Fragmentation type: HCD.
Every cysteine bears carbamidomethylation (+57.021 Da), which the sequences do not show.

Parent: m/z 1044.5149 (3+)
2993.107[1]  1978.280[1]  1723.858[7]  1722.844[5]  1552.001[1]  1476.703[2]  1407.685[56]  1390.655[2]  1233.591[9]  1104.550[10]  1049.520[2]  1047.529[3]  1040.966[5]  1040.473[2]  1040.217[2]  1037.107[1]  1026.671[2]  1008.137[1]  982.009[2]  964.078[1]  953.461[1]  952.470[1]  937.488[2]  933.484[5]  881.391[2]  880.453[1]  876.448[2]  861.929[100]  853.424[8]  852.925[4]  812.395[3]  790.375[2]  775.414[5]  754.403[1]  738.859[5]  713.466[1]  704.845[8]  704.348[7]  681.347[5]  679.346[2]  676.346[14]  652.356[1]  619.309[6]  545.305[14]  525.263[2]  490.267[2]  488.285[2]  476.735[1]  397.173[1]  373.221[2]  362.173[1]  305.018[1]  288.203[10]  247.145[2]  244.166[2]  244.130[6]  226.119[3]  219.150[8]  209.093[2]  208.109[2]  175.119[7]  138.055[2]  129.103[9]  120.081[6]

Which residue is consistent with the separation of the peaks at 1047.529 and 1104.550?
The spacing comes out at 57.021. That corresponds to glycine (G), residue mass 57.021.

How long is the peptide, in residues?
28 residues long.

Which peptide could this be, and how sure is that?
QATYEDFVEGLRVFDKEGNGTVMGAELR
Reliability: very likely, 90%

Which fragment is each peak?
imm F (120.08); y1 (175.12); int FV-CO (219.15); int DK (244.13); int FV (247.15); y2 (288.20); int DFV (362.17); y4 (488.29); int VFDK (490.27); y5 (545.31); y6 (676.35); y13(2+) (681.35); y14(2+) (738.86); y7 (775.41); y15(2+) (812.40); y16-H2O(2+) (852.93); y16-NH3(2+) (853.42); y16(2+) (861.93); y9 (933.48); y10 (1047.53); y11 (1104.55); y12 (1233.59); y25-NH3(2+) (1407.69); y14 (1476.70); y16 (1722.84); y16+i (1723.86)

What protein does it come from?
Myosin light chain 1/3, skeletal muscle isoform (MYL1, P05976), residues 126 to 153.

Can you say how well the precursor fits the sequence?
+6.4 ppm, based on a calculated m/z of 1044.5083.

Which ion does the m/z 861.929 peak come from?
The peak at m/z 861.929 comes from y16(2+), that is, the last 16 residues (VFDKEGNGTVMGAELR), charge 2+.